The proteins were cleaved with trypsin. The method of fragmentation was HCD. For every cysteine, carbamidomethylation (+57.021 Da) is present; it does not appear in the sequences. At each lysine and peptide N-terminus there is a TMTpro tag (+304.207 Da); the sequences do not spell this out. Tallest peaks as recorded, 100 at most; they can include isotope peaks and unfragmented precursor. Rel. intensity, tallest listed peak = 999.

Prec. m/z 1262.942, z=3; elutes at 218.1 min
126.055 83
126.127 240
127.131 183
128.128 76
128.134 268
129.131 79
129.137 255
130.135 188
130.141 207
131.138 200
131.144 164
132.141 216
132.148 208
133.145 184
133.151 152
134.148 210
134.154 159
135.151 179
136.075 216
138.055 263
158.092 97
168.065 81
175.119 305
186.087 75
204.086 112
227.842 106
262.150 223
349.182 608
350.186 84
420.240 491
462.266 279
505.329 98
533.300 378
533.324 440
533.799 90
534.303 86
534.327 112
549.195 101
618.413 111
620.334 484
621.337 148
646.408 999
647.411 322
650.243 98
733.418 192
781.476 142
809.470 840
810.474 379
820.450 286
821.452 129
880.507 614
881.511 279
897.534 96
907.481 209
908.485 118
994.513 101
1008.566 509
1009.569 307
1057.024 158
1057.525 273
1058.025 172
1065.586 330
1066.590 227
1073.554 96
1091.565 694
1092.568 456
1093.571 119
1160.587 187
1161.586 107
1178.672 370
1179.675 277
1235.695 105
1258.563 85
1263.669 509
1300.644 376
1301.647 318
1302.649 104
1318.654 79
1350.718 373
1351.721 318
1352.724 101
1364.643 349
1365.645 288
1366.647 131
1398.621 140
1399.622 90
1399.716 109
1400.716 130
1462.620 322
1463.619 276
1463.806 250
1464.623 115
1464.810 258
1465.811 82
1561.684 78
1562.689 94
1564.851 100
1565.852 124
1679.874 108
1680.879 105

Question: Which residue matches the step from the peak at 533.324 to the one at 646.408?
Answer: The spacing comes out at 113.084. That corresponds to leucine or isoleucine (L/I), residue mass 113.084.

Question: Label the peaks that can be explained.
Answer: y1 175.119, y2 262.150, y3 349.182, y4 462.266, y5 533.300, y6 620.334, y7 733.418, y8 820.450, y9 907.481, y10 994.513, y11 1091.565, y12 1258.563, y14 1462.620, y15 1561.684, b1 420.240, b2 533.324, b3 646.408, b4 809.470, b5 880.507, b6 1008.566, b7 1065.586, b8 1178.672, b9 1235.695, b10 1350.718, b11 1463.806, b12 1564.851, b13 1679.874, y1-NH3 158.092, y11-H2O 1073.554, y12-H3PO4 1160.587, y14-H3PO4 1364.643, y14-CH4SO 1398.621, y30-NH3²⁺ 1562.689, a2 505.329, a3 618.413, a4 781.476, internal QG 186.087, Y immonium 136.075, tag reporter 126.127, tag reporter 127.131, tag reporter 128.128, tag reporter 128.134, tag reporter 129.131, tag reporter 129.137, tag reporter 130.135, tag reporter 130.141, tag reporter 131.138, tag reporter 131.144, tag reporter 132.141, tag reporter 132.148, tag reporter 133.145, tag reporter 133.151, tag reporter 134.148, tag reporter 134.154, tag reporter 135.151, y3+i 350.186, y5+i 534.303, b2+i 534.327, y6+i 621.337, b3+i 647.411, b4+i 810.474, y8+i 821.452, b5+i 881.511, y9+i 908.485, b6+i 1009.569, b7+i 1066.590, y11+i 1092.568, y11+2i 1093.571, y12-H3PO4+i 1161.586, b8+i 1179.675, b10+i 1351.721, b10+2i 1352.724, y14-H3PO4+i 1365.645, y14-H3PO4+2i 1366.647, y14-CH4SO+i 1399.622, y14+i 1463.619, y14+2i 1464.623, b11+i 1464.810, b11+2i 1465.811, b12+i 1565.852, b13+i 1680.879

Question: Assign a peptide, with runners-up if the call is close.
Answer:
1) DLLYAQGLGDITDM[Oxidation]TNALVGM[Oxidation]S[Phospho]PSSSLSALSSR (99%)

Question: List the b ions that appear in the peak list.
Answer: b1, b2, b3, b4, b5, b6, b7, b8, b9, b10, b11, b12 and b13.

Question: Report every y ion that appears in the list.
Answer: y1, y2, y3, y4, y5, y6, y7, y8, y9, y10, y11, y12, y14 and y15.

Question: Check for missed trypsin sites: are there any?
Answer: No.

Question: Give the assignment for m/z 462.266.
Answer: You are looking at y4 at m/z 462.266, which corresponds to the last 4 residues (LSSR), charge 1+.